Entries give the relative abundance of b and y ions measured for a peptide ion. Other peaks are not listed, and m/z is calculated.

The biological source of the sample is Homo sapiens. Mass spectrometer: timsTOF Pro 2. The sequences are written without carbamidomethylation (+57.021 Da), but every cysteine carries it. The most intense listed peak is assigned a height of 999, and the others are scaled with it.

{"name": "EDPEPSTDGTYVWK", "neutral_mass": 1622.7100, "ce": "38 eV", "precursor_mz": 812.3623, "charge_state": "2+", "data": [[245.077, 737, "b2"], [333.192, 674, "y2"], [342.130, 599, "b3"], [432.261, 524, "y3"], [471.172, 562, "b4"], [696.372, 337, "y5"], [753.393, 275, "y6"], [868.420, 674, "y7"], [969.468, 524, "y8"], [1056.500, 575, "y9"], [1153.552, 999, "y10"], [1282.595, 337, "y11"], [1291.532, 562, "b12"], [1379.648, 275, "y12"], [1477.612, 350, "b13"]]}

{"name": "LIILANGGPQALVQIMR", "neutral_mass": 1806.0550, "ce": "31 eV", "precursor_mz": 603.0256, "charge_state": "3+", "data": [[306.159, 418, "y2"], [340.259, 350, "b3"], [419.243, 805, "y3"], [453.344, 656, "b4"], [524.381, 336, "b5"], [528.305, 999, "y9++"], [547.302, 716, "y4"], [585.327, 313, "y11++"], [642.348, 529, "y12++"], [646.370, 835, "y5"], [695.445, 432, "b7"], [752.466, 455, "b8"], [759.455, 686, "y6"], [830.492, 485, "y7"], [847.493, 89, "y16++"], [958.550, 462, "y8"], [977.578, 336, "b10"], [1048.615, 291, "b11"], [1055.603, 261, "y9"], [1112.625, 492, "y10"], [1169.646, 268, "y11"], [1354.726, 298, "y13"]]}

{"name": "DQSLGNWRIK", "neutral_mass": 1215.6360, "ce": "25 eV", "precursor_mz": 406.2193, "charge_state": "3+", "data": [[387.224, 284, "y6++"], [416.298, 568, "y3"], [443.767, 999, "y7++"], [487.283, 660, "y8++"], [602.377, 486, "y4"], [716.420, 92, "y5"], [773.442, 348, "y6"]]}